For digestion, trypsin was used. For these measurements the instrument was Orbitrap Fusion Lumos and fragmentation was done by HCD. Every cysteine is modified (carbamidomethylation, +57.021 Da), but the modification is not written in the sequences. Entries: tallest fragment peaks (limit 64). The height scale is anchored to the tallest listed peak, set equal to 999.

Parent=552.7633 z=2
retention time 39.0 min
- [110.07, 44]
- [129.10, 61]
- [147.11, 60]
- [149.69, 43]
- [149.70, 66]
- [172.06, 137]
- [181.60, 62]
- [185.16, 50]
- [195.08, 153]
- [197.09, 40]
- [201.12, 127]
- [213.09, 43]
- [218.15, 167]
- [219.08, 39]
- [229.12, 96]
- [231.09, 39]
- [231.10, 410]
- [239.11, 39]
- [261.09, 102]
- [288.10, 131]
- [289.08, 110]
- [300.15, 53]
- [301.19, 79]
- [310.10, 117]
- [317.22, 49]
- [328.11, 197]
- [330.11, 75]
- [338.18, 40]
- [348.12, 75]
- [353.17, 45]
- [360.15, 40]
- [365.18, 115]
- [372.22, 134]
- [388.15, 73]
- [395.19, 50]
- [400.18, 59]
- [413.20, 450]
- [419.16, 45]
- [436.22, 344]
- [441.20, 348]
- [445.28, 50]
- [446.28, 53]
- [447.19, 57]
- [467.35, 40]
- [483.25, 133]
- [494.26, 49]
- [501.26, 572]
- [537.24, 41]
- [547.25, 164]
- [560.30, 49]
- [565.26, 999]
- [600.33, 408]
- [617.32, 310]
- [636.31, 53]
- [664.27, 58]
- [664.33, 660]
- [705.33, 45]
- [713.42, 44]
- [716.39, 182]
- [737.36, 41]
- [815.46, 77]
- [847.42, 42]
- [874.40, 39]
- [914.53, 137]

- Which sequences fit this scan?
  [-17.0265]-QTDLVEAM[+15.9949]AK (secure, 99%)

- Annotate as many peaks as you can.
  147.11 [y1 +K] | 218.15 [y2 +A] | 365.18 [y3 +M[+15.9949]] | 436.22 [y4 +A] | 565.26 [y5 +E] | 664.33 [y6 +V] | 213.09 [b2 +[-17.0265]-QT] | 328.11 [b3 +D] | 441.20 [b4 +L] | 129.10 [y1-H2O] | 201.12 [y2-NH3] | 301.19 [y3-CH4SO] | 372.22 [y4-CH4SO] | 501.26 [y5-CH4SO] | 547.25 [y5-H2O] | 600.33 [y6-CH4SO] | 713.42 [y7-CH4SO] | 195.08 [b2-H2O] | 310.10 [b3-H2O] | 413.20 [a4] | 219.08 [int(AM[+15.9949])] | 229.12 [int(DL)] | 300.15 [int(VEA)] | 330.11 [int(EAM[+15.9949]-H2O)] | 348.12 [int(EAM[+15.9949])] | 419.16 [int(EAM[+15.9949]A)] | 447.19 [int(VEAM[+15.9949])]

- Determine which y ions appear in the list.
  y1, y2, y3, y4, y5 and y6.